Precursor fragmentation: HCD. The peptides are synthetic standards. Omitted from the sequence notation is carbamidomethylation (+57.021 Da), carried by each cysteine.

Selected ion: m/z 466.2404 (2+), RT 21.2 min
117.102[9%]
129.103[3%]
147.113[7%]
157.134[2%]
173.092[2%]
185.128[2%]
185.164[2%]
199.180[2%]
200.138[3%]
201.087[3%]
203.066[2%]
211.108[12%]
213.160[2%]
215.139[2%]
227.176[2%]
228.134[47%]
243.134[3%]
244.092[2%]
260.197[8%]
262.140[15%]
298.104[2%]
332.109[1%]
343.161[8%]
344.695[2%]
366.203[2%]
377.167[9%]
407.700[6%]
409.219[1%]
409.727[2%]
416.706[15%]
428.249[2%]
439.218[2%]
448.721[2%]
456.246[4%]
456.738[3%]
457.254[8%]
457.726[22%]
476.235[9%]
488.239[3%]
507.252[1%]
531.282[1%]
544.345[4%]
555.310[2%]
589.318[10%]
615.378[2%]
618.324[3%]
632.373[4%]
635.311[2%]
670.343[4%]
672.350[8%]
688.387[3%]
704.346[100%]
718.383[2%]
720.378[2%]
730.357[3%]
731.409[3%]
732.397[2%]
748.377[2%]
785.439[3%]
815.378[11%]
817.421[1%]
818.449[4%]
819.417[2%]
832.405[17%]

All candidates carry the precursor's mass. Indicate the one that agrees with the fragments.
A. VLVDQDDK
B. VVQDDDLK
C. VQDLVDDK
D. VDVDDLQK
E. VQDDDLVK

Answer: C, VQDLVDDK.

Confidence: very strong, 99%
Fragment annotation: y1 = 147.113, y2 = 262.140, y3 = 377.167, y4 = 476.235, y5 = 589.318, y6 = 704.346, y7 = 832.405, y7^2 = 416.706, b2 = 228.134, b3 = 343.161, b4 = 456.246, b5 = 555.310, b6 = 670.343, y1-H2O = 129.103, y7-NH3 = 815.378, y7-H2O^2 = 407.700, b2-NH3 = 211.108, b4-NH3 = 439.218, a2 = 200.138, a4 = 428.249, parent-NH3^2 = 457.726, int LV-CO = 185.164, int LV = 213.160, int QD = 244.092